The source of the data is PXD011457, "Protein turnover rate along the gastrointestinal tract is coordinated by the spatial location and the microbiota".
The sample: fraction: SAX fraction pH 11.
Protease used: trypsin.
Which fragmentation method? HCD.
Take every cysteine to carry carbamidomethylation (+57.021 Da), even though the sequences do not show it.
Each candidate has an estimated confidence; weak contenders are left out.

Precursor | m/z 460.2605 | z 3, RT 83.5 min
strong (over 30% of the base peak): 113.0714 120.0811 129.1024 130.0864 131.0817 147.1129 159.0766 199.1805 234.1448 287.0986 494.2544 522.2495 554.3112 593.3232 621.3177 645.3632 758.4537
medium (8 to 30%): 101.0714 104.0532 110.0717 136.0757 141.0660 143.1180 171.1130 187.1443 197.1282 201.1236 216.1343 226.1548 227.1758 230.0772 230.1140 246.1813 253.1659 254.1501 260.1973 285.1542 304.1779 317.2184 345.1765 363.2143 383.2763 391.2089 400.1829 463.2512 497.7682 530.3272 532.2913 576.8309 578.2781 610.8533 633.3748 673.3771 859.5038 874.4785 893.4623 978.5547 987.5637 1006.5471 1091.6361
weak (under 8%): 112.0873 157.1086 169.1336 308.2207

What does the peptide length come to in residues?
Residues: 12.

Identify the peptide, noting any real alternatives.
1. GTLIRLFDTQSK (99%)

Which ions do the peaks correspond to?
Imm-Q = 101.0714, Imm-R-NH3 = 112.0873, Imm-F = 120.0811, y1-H2O+ = 129.1024, y1-NH3+ = 130.0864, a2+ = 131.0817, b2-H2O+ = 141.0660, y1+ = 147.1129, b2+ = 159.0766, y2-H2O+ = 216.1343, y2+ = 234.1448, b3-H2O+ = 254.1501, y3-NH3+ = 345.1765, LIR internal = 383.2763, y4+ = 463.2512, y8++ = 497.7682, RLFD internal = 532.2913, y9++ = 554.3112, y5+ = 578.2781, y10++ = 610.8533

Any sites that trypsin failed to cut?
1, namely after R5.

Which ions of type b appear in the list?
b2.

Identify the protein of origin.
WD repeat domain phosphoinositide-interacting protein 4 (Wdr45, Q91VM3), residues 214 to 225 (shared; other genes: 1).